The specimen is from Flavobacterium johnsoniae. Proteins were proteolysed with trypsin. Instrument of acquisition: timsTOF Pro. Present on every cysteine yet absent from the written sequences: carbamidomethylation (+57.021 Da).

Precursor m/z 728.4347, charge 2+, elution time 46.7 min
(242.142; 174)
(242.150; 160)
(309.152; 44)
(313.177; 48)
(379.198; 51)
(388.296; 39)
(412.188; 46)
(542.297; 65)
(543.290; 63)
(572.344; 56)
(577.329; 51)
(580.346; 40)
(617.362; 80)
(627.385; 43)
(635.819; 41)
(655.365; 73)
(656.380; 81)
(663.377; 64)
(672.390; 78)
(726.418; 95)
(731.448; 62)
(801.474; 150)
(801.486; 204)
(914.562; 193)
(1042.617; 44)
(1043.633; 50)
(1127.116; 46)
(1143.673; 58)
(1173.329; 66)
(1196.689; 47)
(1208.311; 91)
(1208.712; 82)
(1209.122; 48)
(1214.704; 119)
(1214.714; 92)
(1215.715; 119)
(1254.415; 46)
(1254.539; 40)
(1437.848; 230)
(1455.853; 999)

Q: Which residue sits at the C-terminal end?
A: K, lysine.

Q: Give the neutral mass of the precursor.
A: 1454.855 Da, calculated as (m/z − 1.00728) × 2.

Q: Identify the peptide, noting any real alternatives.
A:
1) IQATQLALNDKLK	99%

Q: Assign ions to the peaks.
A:
1455.853  precursor
801.486  y7
914.562  y8
242.150  b2
1215.715  y11 isotope
726.418  b7
1214.714  y11
617.362  y5
655.365  b6
542.297  b5
663.377  y12-NH3 2+
1143.673  y10
572.344  y10 2+
1196.689  y11-H2O
1042.617  y9
627.385  a6
388.296  y3

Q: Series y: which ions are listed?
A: y3, y5, y7, y8, y9, y10 and y11.

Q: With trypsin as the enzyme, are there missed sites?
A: Missed sites: 1, after K11.

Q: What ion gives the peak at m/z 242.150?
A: Peak at m/z 242.150, assigned b2: the first 2 residues (IQ), charge 1+.